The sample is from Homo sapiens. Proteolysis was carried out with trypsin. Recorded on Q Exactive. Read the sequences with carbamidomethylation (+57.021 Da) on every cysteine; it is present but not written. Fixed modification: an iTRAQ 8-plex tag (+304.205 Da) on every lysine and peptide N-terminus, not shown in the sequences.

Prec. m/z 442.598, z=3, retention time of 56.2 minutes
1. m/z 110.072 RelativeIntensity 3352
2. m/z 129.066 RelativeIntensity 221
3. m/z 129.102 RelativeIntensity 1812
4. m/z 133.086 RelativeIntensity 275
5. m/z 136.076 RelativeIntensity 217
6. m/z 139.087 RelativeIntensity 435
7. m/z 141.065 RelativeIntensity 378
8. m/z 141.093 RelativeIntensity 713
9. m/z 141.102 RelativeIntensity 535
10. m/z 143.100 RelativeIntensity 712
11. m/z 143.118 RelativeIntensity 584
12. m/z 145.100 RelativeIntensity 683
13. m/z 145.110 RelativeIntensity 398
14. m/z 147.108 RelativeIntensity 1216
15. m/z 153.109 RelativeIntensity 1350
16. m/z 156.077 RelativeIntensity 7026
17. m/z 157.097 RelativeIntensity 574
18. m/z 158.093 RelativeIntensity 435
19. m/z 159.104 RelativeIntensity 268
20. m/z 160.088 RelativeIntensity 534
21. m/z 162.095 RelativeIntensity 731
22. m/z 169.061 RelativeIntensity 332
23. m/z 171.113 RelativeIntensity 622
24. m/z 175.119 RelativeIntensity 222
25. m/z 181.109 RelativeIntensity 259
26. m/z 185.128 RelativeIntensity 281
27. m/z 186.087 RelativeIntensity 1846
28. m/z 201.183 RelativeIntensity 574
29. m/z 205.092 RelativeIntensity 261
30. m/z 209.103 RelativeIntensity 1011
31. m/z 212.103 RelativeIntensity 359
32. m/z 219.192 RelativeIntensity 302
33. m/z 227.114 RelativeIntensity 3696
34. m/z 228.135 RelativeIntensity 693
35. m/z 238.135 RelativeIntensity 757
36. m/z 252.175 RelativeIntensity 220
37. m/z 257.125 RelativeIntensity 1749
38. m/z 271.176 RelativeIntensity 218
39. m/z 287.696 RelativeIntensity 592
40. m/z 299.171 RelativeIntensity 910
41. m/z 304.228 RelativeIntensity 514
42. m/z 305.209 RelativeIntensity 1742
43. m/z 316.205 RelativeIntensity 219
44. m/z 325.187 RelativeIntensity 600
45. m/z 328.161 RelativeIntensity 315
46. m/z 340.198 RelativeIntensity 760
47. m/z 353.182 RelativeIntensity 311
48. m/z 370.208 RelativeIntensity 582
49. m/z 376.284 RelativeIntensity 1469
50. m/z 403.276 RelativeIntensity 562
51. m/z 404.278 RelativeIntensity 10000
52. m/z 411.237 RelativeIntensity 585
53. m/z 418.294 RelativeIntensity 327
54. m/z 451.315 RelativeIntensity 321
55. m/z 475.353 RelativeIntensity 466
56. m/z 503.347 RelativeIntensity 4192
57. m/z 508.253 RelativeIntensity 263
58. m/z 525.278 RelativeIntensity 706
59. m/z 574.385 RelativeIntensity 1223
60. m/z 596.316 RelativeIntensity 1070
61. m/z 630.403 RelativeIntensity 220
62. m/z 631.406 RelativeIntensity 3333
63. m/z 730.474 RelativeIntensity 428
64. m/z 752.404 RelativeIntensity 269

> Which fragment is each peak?
mz,ion
110.072,immonium H
129.066,AG internal
129.102,GV-CO internal
143.118,VA-CO internal
156.077,y1
157.097,GV internal
158.093,AN-CO internal
171.113,VA internal
185.128,AL internal
186.087,AN internal
209.103,y2-H2O
227.114,y2
228.135,VAG internal
257.125,ANA internal
299.171,NAL internal
340.198,y3
370.208,ANAL internal
376.284,a1
404.278,b1
411.237,y4
475.353,a2
503.347,b2
508.253,y5-NH3
525.278,y5
574.385,b3
596.316,y6
631.406,b4
730.474,b5
752.404,y8

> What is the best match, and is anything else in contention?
{"VVAGVANALAH": 0.99}

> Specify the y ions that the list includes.
y1, y2, y3, y4, y5, y6 and y8.

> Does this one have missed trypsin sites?
No missed cleavages.